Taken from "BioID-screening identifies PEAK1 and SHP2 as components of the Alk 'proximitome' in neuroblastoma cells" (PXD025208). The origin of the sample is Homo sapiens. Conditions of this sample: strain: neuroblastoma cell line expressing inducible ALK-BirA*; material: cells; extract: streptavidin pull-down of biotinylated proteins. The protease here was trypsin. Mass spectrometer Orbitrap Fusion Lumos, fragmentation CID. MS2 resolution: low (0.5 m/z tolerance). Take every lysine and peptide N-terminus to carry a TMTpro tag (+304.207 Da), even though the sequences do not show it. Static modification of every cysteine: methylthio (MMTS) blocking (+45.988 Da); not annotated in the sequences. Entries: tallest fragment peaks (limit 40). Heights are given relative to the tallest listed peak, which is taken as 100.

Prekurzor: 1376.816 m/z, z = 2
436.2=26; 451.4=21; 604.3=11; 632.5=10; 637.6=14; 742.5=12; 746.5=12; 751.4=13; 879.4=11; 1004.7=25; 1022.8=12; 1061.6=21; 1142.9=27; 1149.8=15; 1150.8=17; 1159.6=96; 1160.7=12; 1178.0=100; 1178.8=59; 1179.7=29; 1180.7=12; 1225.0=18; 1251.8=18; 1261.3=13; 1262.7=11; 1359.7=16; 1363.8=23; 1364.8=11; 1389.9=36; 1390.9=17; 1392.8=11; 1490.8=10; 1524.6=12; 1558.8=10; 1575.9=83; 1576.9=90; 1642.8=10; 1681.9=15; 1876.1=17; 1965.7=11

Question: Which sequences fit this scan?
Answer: MPVIKPDIANWELSVK - very strong, 99%

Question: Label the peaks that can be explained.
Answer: b1 (436.2) | y1 (451.4) | a3 (604.3) | b3 (632.5) | y3 (637.6) | y12++ (1004.7) | a5 (1149.8) | y15++ (1159.6) | b5 (1178.0) | b5 iso1 (1178.8) | y9 (1363.8) | y9 iso1 (1364.8) | b7 (1389.9) | b7 iso1 (1390.9) | y11-NH3 (1558.8) | y11 (1575.9) | y11 iso1 (1576.9)

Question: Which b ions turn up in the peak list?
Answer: b1, b3, b5 and b7.